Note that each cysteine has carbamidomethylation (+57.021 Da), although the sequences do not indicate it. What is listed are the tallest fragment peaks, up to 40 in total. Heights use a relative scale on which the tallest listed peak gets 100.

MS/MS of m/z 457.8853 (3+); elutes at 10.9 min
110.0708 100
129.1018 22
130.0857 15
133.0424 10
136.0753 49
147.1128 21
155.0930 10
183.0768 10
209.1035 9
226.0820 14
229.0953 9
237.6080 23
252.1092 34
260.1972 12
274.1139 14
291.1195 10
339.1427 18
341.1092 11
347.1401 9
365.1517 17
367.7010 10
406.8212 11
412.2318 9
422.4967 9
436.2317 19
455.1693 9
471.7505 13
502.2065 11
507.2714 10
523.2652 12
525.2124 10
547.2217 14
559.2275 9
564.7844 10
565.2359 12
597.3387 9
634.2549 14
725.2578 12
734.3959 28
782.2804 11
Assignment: ENDAAHHEAHLK (0.99)
PTMs: none
Formula: C57H86N20O20
Calculated monoisotopic mass: 1370.6327 Da
Explained intensity: 46%
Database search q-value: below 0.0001
Protein match: Ribosomal protein RPL21 (RPL21, A0A125YMU0)
Taxon: Toxoplasma gondii
Precursor neutral mass: 1370.634 Da
Order not shown by the fragments: E1-N2, E8-H10
Annotated peaks: 110.0708 immonium H, 129.1018 y1-H2O, 130.0857 y1-NH3, 147.1128 y1, 209.1035 internal-AH, 226.0820 b2-H2O, 260.1972 y2, 341.1092 b3-H2O, 367.7010 y6++, 436.2317 y7++, 471.7505 y8++, 507.2714 y9++, 564.7844 y10++, 597.3387 y5, 734.3959 y6

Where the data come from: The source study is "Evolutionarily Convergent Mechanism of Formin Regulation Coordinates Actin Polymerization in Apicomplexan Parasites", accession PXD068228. Sample from Toxoplasma gondii ME49. Experimental condition: strain: ME49; extract: in-gel tryptic digest. The proteins had been digested by trypsin. Instrument | Orbitrap Eclipse.